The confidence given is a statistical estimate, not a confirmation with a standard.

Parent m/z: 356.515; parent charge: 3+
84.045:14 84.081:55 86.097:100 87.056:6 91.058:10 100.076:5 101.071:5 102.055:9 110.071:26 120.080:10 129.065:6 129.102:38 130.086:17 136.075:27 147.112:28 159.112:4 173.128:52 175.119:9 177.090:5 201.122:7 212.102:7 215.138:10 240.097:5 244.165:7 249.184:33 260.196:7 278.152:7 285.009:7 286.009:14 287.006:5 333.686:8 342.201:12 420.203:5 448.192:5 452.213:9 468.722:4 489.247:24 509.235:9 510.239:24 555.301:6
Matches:
- LEQAHPNMK (90%)
PTMs: none
Chemical formula: C45H74N14O14S
Matched intensity: 55%
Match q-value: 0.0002
Source protein: Ribosome biogenesis protein MAK21 (MAK21, Q12176)
Species: Saccharomyces cerevisiae
Order not fixed by the main ion series: L1-H5, P6-N7
Ion assignments:
- imm E-H2O, 84.045
- imm K-NH3, 84.081
- imm L/I, 86.097
- imm N, 87.056
- imm Q, 101.071
- imm E, 102.055
- imm H, 110.071
- y_1-H2O+, 129.102
- y_1-NH3+, 130.086
- y_1+, 147.112
- a_2+, 215.138
- y_2+, 278.152
- b_8-H2O++, 452.213
- y_8-H2O++, 468.722
- y_4+, 489.247

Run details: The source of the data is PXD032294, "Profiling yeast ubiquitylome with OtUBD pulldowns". The sample is from Saccharomyces cerevisiae. The sample: material: whole cell lysate, affinity pulldown eluate; medium: YPD; time: mid-exponential phase. Cleavage enzyme: trypsin. These spectra were measured on Q Exactive.